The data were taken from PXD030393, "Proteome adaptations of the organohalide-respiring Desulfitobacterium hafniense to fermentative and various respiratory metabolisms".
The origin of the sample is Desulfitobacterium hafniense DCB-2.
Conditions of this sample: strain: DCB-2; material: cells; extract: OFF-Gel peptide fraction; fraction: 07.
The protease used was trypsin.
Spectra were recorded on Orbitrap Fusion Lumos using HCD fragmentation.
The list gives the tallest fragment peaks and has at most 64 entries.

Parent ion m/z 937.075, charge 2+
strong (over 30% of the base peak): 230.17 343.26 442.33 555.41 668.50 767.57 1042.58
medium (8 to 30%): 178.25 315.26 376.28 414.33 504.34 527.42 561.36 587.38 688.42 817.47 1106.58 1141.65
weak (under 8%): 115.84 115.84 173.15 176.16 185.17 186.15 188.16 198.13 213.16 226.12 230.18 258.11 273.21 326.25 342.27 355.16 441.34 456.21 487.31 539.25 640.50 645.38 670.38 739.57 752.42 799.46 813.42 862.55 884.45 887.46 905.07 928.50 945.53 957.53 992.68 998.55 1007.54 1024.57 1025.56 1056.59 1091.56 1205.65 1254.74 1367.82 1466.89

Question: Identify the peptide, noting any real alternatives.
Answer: (+229.16)-IVLIVPQETM(+15.99)QK(+229.16)
Estimated confidence: high, 99%

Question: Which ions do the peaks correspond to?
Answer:
mz,ion
185.17,internal VL-CO
198.13,internal PQ-CO
213.16,internal VL
226.12,internal PQ
230.17,cleaved tag
258.11,internal QE
315.26,a1
326.25,internal VLI
343.26,b1
355.16,internal PQE
376.28,y1
414.33,a2
442.33,b2
456.21,internal PQET
487.31,y2-NH3
504.34,y2
527.42,a3
555.41,b3
587.38,y3-CH4SO
640.50,a4
668.50,b4
688.42,y4-CH4SO
739.57,a5
752.42,y4
767.57,b5
817.47,y5-CH4SO
905.07,precursor-CH4SO 2+
945.53,y6-CH4SO
992.68,b7
1042.58,y7-CH4SO
1106.58,y7
1141.65,y8-CH4SO
1205.65,y8
1254.74,y9-CH4SO
1367.82,y10-CH4SO
1466.89,y11-CH4SO

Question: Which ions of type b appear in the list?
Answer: b1, b2, b3, b4, b5 and b7.

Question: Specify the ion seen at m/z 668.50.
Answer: m/z 668.50: b4, the first 4 residues (IVLI), charge 1+.

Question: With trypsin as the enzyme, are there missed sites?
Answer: Missed sites: 0.